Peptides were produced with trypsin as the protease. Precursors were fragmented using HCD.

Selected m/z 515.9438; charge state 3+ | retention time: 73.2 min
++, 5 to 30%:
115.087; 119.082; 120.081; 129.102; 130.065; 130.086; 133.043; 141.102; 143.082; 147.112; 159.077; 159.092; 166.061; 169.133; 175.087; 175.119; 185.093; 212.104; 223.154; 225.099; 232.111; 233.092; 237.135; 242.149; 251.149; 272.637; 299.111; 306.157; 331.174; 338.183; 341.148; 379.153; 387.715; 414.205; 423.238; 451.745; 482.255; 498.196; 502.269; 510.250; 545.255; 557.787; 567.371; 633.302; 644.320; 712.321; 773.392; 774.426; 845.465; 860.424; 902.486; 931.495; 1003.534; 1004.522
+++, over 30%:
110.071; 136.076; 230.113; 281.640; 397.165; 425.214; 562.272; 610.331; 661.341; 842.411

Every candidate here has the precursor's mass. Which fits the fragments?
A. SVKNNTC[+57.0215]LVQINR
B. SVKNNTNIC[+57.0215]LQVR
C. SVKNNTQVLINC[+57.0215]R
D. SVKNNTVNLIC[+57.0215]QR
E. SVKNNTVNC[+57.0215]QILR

The peptide is SVKNNTQVLINC[+57.0215]R (C).

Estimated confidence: 99%
Fragment assignments:
133.04 immonium C(cam)
175.12 y1+
225.10 y3++
281.64 y4++
338.18 y5++
387.72 y6++
451.75 y7++
502.27 y8++
545.26 y4-NH3+
562.27 y4+
774.43 y6+
902.49 y7+
1003.53 y8+